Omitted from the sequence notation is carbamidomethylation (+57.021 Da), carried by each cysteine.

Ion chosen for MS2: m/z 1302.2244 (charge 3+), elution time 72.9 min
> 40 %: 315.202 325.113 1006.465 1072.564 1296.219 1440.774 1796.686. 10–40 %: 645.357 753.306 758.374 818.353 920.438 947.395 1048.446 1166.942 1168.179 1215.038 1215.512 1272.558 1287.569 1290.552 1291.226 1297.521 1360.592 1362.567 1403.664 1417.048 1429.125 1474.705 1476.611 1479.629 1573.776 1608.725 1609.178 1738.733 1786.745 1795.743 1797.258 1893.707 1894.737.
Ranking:
- DASEASKEETPSEN(deam)GMNN(deam)GDHEVASEDGPSSVSKDPAK [0.80]
- other [0.20]
Neutral mass: 3903.651 Da
Interpreted peaks:
  315.202 y3
  645.357 y6
  1072.564 y11
  1403.664 y14
  1474.705 y15
  1573.776 y16
  920.438 y18^2
  1006.465 y20^2
  1215.038 y24^2
  1272.558 y25^2
  1429.125 y28^2
  1479.629 y29^2
  818.353 b8
  947.395 b9
  1048.446 b10
  1476.611 b14
  1893.707 b18
  1417.048 b27^2
  1795.743 b35^2
  1215.512 b12-NH3
  1786.745 b35-H2O^2
  1296.219 parent-H2O^3

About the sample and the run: Digested with trypsin. The instrument used was Q Exactive.